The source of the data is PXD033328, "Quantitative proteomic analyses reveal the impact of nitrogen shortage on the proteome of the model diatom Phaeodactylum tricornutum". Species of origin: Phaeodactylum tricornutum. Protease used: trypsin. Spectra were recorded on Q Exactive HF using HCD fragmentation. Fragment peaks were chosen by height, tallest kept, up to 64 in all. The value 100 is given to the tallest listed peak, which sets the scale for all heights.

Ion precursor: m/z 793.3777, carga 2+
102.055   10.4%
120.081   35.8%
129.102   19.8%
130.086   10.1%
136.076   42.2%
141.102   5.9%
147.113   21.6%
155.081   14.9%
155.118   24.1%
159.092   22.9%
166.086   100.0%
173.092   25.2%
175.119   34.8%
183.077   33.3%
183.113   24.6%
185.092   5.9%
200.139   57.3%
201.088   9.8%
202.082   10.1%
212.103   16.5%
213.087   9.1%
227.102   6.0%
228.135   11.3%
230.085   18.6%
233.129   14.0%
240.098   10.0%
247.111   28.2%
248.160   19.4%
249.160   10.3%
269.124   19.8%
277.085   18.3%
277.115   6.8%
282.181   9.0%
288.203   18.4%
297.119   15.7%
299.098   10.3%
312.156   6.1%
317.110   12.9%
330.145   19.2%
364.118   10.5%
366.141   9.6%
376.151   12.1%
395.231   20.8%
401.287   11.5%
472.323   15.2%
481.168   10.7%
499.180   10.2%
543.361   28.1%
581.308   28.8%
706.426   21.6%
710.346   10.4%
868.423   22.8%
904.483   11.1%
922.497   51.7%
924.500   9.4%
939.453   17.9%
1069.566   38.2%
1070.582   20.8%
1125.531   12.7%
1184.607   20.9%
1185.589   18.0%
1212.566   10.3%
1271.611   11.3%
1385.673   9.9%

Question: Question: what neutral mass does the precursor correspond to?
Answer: 1584.741 Da, the result of (m/z minus 1.00728) times 2.

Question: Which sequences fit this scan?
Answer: EAGGSDFESYAAILR (99%)

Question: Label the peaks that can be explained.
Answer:
175.119,y1+
288.203,y2+
401.287,y3+
472.323,y4+
543.361,y5+
706.426,y6+
922.497,y8+
1069.566,y9+
1184.607,y10+
1271.611,y11+
1385.673,y13+
201.088,b2+
904.483,y8-H2O+
183.077,b2-H2O+
240.098,b3-H2O+
297.119,b4-H2O+
499.180,b6-H2O+
102.055,a1+
173.092,a2+
202.082,internal GGS
317.110,internal GGSD
120.081,imm. F
136.076,imm. Y

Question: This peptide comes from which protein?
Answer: Uncharacterized protein (PHATRDRAFT_43777, B7FTF6), residues 76 to 90.

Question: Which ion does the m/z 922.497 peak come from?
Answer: Ion y8+ is the peak at m/z 922.497: the last 8 residues (ESYAAILR), charge 1+.